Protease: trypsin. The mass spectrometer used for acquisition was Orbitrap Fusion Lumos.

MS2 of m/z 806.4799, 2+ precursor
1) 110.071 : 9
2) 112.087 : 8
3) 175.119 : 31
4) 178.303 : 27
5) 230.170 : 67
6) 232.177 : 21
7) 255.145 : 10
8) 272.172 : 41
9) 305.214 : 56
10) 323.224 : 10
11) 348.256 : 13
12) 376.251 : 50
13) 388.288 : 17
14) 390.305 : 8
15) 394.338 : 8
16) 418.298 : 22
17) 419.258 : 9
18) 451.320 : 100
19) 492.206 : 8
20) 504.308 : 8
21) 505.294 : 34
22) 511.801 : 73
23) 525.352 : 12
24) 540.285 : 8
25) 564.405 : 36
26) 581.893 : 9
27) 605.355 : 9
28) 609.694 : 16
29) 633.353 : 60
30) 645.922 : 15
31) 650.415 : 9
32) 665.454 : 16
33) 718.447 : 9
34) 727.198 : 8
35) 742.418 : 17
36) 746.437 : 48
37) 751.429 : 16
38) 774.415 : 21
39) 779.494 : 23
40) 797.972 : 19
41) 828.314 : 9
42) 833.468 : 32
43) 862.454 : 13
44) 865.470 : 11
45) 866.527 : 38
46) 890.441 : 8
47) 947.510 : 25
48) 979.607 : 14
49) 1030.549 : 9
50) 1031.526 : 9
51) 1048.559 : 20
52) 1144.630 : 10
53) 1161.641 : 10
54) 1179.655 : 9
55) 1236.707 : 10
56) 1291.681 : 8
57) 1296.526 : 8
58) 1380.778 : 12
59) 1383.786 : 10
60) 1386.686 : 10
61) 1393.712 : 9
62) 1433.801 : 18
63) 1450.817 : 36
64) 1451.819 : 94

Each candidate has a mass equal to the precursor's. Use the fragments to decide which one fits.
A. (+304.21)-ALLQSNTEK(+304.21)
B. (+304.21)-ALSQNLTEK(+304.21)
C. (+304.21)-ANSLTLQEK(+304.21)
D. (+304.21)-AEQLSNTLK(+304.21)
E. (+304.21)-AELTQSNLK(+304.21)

Option D. b and y ions matched: 4 for A, 4 for B, 4 for C, 15 for D and 7 for E.

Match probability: 0.99
Fragment assignments: 451.320 y1+; 564.405 y2+; 665.454 y3+; 779.494 y4+; 866.527 y5+; 979.607 y6+; 1236.707 y8+; 376.251 b1+; 505.294 b2+; 633.353 b3+; 746.437 b4+; 833.468 b5+; 947.510 b6+; 1048.559 b7+; 1161.641 b8+; 1030.549 b7-H2O+; 1031.526 b7-NH3+; 348.256 a1+; 605.355 a3+; 718.447 a4+; 797.972 prec-NH3++; 305.214 cleaved tag